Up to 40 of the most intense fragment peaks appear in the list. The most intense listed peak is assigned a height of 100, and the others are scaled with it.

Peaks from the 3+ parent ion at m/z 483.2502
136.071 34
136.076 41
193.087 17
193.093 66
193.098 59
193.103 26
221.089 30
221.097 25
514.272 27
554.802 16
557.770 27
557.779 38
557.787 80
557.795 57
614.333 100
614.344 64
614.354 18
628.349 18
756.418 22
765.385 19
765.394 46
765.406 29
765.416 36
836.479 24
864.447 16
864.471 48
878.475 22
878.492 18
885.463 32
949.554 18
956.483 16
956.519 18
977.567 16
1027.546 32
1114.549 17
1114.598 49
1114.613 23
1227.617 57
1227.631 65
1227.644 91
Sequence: GYISAAELRHVMT, confident, 99%
Mods: none
Elemental formula: C63H102N18O19S
Calculated monoisotopic mass: 1446.7289 Da
Mass error: -0.1 ppm
Protein: Calmodulin-1 (CALM1, P0DP23)
Protein positions: 99-111
Neutral mass: 1446.729 Da
Annotation: [(756.418, "y6"), (885.463, "y7"), (956.483, "y8"), (1027.546, "y9"), (514.272, "y9^2"), (1114.549, "y10"), (557.787, "y10^2"), (1227.644, "y11"), (614.333, "y11^2"), (221.089, "b2"), (193.098, "a2"), (136.076, "immonium Y")]

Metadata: Origin (species): Homo sapiens. Recorded for this sample: run type: fraction series; strain: IHW09013; material: HLA-homozygous B lymphoblastoid cells; medium: RPMI with 15% fetal bovine serum and sodium pyruvate; extract: HLA-DQ-bound peptides (SPVL3 antibody affinity eluate); fraction: RP-HPLC fraction 22. Which protease was used? None; the peptides were measured undigested. The instrument was TripleTOF 5600.